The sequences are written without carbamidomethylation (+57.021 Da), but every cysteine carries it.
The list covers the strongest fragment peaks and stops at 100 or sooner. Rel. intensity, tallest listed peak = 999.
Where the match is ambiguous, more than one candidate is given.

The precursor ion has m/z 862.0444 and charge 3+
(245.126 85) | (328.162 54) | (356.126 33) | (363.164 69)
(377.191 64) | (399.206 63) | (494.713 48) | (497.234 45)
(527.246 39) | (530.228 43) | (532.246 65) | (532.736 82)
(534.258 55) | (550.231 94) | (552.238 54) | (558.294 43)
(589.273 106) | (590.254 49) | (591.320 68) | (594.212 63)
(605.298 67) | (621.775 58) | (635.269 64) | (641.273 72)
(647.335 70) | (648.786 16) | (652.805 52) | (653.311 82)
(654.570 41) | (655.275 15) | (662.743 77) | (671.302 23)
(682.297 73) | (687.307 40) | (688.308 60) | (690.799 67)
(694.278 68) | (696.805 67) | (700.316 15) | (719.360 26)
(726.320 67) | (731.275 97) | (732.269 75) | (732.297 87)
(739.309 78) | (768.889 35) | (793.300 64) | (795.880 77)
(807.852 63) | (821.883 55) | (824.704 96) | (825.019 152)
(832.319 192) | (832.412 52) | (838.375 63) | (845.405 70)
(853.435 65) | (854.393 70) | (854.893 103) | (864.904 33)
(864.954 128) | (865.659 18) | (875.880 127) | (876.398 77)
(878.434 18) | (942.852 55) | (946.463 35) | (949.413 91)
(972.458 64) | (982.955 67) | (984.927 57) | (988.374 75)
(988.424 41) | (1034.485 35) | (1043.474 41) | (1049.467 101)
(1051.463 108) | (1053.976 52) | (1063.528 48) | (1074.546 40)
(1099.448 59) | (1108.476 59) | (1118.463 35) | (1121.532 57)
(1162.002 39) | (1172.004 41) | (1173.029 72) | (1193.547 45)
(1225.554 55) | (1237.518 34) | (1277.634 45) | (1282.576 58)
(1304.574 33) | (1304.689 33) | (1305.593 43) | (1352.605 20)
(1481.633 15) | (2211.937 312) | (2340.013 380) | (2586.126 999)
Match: LMQDQAFHAYVYEGVTHDCGDK
Estimated probability: 0.99
Theoretical neutral mass: 2583.1159 Da
Error: -1.7 ppm
Share of listed intensity explained: 23%
Bond coverage: 11 of 21
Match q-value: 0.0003
Source protein: UTP--glucose-1-phosphate uridylyltransferase (CCNA_03752, A0A0H3CCD6)
Measured neutral mass: 2583.111 Da
Peak labels: y5 (594.212), y6 (731.275), y7 (832.319), y9 (988.424), y9++ (494.713), y15++ (875.880), y16++ (949.413), y17++ (984.927), y19 (2211.937), y20 (2340.013), b6 (687.307), b11++ (652.805), b20++ (1162.002), y10-H2O (1099.448), y10-H2O++ (550.231), b11++ isotope (653.311)

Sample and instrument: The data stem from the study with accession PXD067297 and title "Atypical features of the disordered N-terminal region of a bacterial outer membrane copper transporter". Species of origin: Caulobacter vibrioides NA1000. Conditions of this sample: strain: NA1000; medium: PYE. Proteolytic enzyme: trypsin. Note that the instrument was timsTOF Pro.